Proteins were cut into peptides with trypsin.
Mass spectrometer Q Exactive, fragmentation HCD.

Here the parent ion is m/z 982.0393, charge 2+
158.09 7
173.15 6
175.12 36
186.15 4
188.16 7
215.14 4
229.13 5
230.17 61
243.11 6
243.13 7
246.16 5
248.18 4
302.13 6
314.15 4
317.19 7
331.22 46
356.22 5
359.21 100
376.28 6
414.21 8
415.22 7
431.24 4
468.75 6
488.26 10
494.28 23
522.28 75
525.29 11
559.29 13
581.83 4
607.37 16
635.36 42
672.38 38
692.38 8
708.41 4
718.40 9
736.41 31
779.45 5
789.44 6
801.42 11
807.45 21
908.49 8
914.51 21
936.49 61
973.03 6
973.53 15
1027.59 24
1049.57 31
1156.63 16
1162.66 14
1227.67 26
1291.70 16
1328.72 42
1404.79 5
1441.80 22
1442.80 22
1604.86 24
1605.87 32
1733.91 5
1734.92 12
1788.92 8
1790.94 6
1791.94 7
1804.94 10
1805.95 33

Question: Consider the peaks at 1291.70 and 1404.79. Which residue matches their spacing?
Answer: gap=113.09; residue=leucine or isoleucine (L/I); residue mass=113.08

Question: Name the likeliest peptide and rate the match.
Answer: [+229.1629]-EYLTAEILELAGNAAR (very high)

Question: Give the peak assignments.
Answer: 158.09: y1-NH3+; 175.12: y1+; 215.14: LT internal; 229.13: y2-NH3+; 230.17: intact tag; 243.11: AGN internal; 243.13: EI internal; 246.16: y2+; 302.13: TAE internal; 314.15: AGNA internal; 317.19: y3+; 331.22: a1+; 356.22: EIL internal; 359.21: b1+; 414.21: y4-NH3+; 415.22: LTAE internal; 431.24: y4+; 488.26: y5+; 494.28: a2+; 522.28: b2+; 559.29: y6+; 607.37: a3+; 635.36: b3+; 672.38: y7+; 708.41: a4+; 718.40: b4-H2O+; 736.41: b4+; 779.45: a5+; 789.44: b5-H2O+; 801.42: y8+; 807.45: b5+; 908.49: a6+; 914.51: y9+; 936.49: b6+; 973.03: precursor-H2O++; 973.53: precursor-NH3++; 1027.59: y10+; 1049.57: b7+; 1156.63: y11+; 1162.66: b8+; 1227.67: y12+; 1291.70: b9+; 1328.72: y13+; 1404.79: b10+; 1441.80: y14+; 1442.80: y14+ iso1; 1604.86: y15+; 1605.87: y15+ iso1

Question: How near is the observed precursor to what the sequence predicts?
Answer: The deviation from the calculated m/z of 982.0385 is +0.8 ppm.

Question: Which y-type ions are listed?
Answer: y1, y2, y3, y4, y5, y6, y7, y8, y9, y10, y11, y12, y13, y14 and y15.

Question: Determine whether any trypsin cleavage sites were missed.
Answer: Missed sites: 0.